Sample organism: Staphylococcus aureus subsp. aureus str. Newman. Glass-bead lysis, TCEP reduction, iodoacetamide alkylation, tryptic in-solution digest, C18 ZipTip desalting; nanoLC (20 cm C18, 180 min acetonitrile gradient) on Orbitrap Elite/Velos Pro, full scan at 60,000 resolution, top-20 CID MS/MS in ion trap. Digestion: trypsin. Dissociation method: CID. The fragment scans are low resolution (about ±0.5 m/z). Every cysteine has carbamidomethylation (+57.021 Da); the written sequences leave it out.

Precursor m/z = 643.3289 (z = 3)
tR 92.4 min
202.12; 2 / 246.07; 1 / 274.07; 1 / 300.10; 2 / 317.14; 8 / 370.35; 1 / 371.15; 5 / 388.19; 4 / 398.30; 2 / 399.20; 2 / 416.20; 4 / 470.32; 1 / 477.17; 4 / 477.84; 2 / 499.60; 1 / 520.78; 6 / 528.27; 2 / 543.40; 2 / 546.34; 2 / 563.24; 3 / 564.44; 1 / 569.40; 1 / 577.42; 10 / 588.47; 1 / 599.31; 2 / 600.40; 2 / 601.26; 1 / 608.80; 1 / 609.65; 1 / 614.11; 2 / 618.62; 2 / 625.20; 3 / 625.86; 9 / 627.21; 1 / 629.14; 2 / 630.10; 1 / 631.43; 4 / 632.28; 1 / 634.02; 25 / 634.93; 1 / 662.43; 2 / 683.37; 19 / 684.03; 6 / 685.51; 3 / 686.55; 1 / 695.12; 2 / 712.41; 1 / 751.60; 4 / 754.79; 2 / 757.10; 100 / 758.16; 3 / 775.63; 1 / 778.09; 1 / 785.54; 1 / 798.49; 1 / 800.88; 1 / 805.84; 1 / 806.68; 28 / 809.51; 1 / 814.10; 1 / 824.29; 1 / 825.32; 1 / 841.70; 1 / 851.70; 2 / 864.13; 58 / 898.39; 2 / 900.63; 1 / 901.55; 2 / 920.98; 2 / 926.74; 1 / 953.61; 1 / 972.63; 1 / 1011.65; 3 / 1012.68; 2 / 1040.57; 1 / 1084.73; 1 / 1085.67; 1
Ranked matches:
1) SNDVFVIISGSGSTEHLR[Label:13C(6)15N(4)] | 0.99
Calculated monoisotopic mass: 1926.9675 Da
Precursor mass error: -1.3 ppm
Intensity explained: 64%
Cleavages seen: 8 of 17
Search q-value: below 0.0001
Protein's organism: Staphylococcus aureus
Observed mass: 1926.965 Da
Matched peaks: [(317.14, "b3"), (416.20, "b4"), (477.17, "y9++"), (520.78, "y10++"), (563.24, "b5"), (564.44, "b5 isotope"), (577.42, "y11++"), (634.02, "y12++"), (757.10, "y14++"), (806.68, "y15++"), (864.13, "y16++")]